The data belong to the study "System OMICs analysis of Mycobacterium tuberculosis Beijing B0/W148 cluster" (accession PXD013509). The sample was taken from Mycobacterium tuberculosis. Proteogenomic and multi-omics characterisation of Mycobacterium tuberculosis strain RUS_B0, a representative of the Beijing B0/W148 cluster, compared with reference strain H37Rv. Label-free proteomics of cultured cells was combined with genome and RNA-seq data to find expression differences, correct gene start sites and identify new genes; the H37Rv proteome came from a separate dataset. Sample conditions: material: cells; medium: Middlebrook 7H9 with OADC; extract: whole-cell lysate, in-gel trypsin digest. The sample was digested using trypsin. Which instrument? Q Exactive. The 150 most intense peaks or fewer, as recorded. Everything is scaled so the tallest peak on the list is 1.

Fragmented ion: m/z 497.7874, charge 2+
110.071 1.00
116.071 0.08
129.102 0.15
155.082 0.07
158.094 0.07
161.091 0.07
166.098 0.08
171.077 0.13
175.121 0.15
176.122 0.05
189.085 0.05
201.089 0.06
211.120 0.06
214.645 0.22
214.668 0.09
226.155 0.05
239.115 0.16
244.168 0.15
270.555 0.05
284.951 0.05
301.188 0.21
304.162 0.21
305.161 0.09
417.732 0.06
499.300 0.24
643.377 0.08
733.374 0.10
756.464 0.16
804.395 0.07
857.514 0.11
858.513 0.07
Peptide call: HTLQTLGPK - 99%
Chemical formula: C44H75N13O13
Error: -0.5 ppm
Intensity explained: 54%
Bonds covered: 5 of 8
Precursor neutral mass: 993.560 Da
Residues the ladder does not order: Q4-L6, P8-K9
Fragment ions: 110.071 (imm H); 129.102 (y1-H2O); 155.082 (internal-GP); 211.120 (a2); 226.155 (y2-H2O); 239.115 (b2); 244.168 (y2); 301.188 (y3); 643.377 (y6); 756.464 (y7); 857.514 (y8); 858.513 (y8 isotope)